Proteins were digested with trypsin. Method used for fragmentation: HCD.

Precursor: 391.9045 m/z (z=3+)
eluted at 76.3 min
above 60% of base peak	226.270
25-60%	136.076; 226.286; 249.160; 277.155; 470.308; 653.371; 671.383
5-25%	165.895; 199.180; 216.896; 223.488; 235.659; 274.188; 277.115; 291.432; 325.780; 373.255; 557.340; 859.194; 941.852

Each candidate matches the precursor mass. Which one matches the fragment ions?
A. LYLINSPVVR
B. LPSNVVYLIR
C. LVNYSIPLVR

The answer is A, LYLINSPVVR. Number of matched b and y ions: 7 for A, 0 for B and 1 for C.

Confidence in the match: 99%
Matched peaks: a2 249.160; y6-H2O 653.371; b2 277.155; immonium Y 136.076; y4 470.308; y6 671.383; y2 274.188; y4^2+ 235.659; y5 557.340; y3 373.255